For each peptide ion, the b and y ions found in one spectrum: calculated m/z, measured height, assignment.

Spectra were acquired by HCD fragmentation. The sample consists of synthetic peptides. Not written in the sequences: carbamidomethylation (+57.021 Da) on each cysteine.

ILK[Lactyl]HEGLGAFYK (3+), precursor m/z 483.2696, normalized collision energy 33
147.113	83	y1+
227.175	19	b2+
310.176	73	y2+
427.292	11	b3+
457.245	45	y3+
511.259	100	y9++
528.282	17	y4+
564.350	8	b4+
585.303	74	y5+
611.317	71	y10++
667.859	53	y11++
693.393	8	b5+
698.387	22	y6+
750.414	32	b6+
755.409	79	y7+
884.451	77	y8+
991.557	16	b9+
1021.510	90	y9+

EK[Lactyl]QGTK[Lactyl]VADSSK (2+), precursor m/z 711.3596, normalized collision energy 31
147.113	15	y1+
234.145	19	y2+
321.177	32	y3+
330.166	43	b2+
403.716	1	y7++
436.204	33	y4+
454.240	4	y8++
458.225	14	b3+
493.761	1	b8++
507.241	81	y5+
515.246	3	b4+
546.780	8	y10++
551.275	3	b9++
606.309	48	y6+
616.294	2	b5+
638.307	4	b11++
646.838	8	y11++
806.425	33	y7+
816.410	1	b6+
907.473	18	y8+
915.478	1	b7+
964.495	100	y9+
986.515	1	b8+
1092.553	38	y10+
1292.669	1	y11+

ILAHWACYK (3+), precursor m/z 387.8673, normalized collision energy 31
147.113	49	y1+
227.175	8	b2+
271.126	2	y4++
298.213	6	b3+
310.176	16	y2+
432.695	100	y6++
435.271	14	b4+
468.213	79	y7++
470.207	29	y3+
524.755	46	y8++
541.244	19	y4+
727.323	65	y5+
864.382	9	y6+
935.419	1	y7+

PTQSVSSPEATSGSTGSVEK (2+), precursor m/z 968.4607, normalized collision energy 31
147.113	4	y1+
199.108	14	b2+
327.166	36	b3+
414.198	68	b4+
513.267	15	b5+
764.378	9	y8+
1023.495	23	y11+
1152.538	8	y12+
1249.591	100	y13+
1423.655	25	y15+
1522.723	8	y16+

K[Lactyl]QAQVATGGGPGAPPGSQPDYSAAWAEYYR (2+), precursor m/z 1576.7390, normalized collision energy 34
175.119	34	y1+
329.182	66	b2+
338.182	11	y2+
400.219	44	b3+
501.246	26	y3+
528.278	29	b4+
627.346	27	b5+
630.288	27	y4+
701.325	29	y5+
887.405	42	y6+
958.442	23	y7+
979.439	49	y17++
1029.479	22	y8+
1116.511	22	y9+
1195.607	11	b13+
1279.574	100	y10+
1491.654	72	y12+
1763.766	14	y15+
1860.819	19	y16+
1957.871	78	y17+

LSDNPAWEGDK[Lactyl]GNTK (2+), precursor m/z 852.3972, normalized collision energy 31
147.113	29	y1+
201.123	33	b2+
248.160	19	y2+
316.150	36	b3+
362.203	15	y3+
419.225	33	y4+
430.193	66	b4+
553.759	10	y9++
598.283	26	b6+
619.341	49	y5+
637.804	36	y11++
643.288	1	b11++
734.368	13	y6+
784.362	7	b7+
791.389	100	y7+
913.405	1	b8+
920.432	99	y8+
970.427	1	b9+
1106.511	82	y9+
1177.548	33	y10+
1274.601	70	y11+
1342.591	2	b12+
1388.644	4	y12+

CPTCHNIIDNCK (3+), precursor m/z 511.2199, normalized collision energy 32
147.113	29	y1+
268.610	2	y4++
307.143	31	y2+
328.618	11	b5++
359.138	10	b3+
385.639	79	b6++
421.186	51	y3+
507.245	21	y8++
519.169	11	b4+
536.213	96	y4+
587.261	13	y9++
637.784	10	y10++
649.297	100	y5+
656.228	17	b5+
686.311	47	y11++
693.273	1	b11++
762.381	20	y6+
770.271	17	b6+
876.424	10	y7+
996.439	1	b8+
1013.483	7	y8+
1111.466	1	b9+

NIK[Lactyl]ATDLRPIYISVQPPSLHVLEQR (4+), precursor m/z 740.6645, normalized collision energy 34
175.119	6	y1+
228.134	14	b2+
303.178	15	y2+
391.219	4	y6++
428.250	19	b3+
432.220	2	y3+
447.761	1	y7++
491.277	1	y8++
499.287	3	b4+
539.804	12	y9++
545.304	11	y4+
588.330	91	y10++
589.325	21	y15+++
597.846	1	b10++
644.373	10	y5+
679.377	1	b11++
711.404	1	y18+++
745.410	2	y13++
749.099	3	y19+++
781.432	12	y6+
821.124	2	y21+++
844.803	2	y22+++
894.516	3	y7+
981.548	8	y8+
1078.600	38	y9+
1081.600	1	b9+
1158.639	7	b20++
1175.653	100	y10+
1194.684	1	b10+
1303.712	9	y11+
1357.747	12	b11+
1366.758	1	y23++
1402.780	5	y12+
1489.812	3	y13+
1557.864	12	b13+

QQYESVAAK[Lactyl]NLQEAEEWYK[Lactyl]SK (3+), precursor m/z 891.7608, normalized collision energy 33
147.113	28	y1+
234.145	60	y2+
257.124	32	b2+
420.188	8	b3+
434.261	100	y3+
549.230	11	b4+
597.324	77	y4+
735.331	16	b6+
783.404	49	y5+
806.368	17	b7+
877.405	27	b8+
912.446	43	y6+
1041.489	45	y7+
1077.521	10	b9+
1112.526	75	y8+
1191.564	13	b10+
1241.568	73	y9+
1369.627	38	y10+
1482.711	15	y11+
1596.754	13	y12+